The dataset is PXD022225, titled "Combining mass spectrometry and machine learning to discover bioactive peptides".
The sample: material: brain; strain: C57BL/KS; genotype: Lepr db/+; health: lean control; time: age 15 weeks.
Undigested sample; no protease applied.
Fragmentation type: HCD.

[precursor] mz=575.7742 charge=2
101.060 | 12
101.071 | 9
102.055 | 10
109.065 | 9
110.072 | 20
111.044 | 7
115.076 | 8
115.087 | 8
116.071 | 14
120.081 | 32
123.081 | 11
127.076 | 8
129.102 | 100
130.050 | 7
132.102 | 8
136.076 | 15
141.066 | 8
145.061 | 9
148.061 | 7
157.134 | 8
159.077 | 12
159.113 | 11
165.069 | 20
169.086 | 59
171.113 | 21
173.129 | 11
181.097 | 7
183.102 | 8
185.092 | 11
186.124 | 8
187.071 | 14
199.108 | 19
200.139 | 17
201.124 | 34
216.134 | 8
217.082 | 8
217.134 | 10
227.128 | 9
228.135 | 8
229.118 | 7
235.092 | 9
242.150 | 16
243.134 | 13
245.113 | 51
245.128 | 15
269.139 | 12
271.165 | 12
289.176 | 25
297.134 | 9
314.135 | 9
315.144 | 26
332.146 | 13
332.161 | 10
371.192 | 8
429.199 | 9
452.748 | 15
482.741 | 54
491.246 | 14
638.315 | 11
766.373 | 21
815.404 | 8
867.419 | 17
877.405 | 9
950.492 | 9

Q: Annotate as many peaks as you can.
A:
m/z 235.092: y2 +TD
m/z 491.246: y5 +GKA
m/z 638.315: y6 +F
m/z 766.373: y8 +GA
m/z 867.419: y9 +T
m/z 482.741: y10 2+ +P
m/z 187.071: b2 +AD
m/z 217.082: y2-H2O
m/z 159.077: a2
m/z 120.081: immonium F

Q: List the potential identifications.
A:
* ADPTGAFGKATD, 99%

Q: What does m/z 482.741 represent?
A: It is y10 2+ at m/z 482.741: the last 10 residues (PTGAFGKATD), charge 2+.

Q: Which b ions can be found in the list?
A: b2.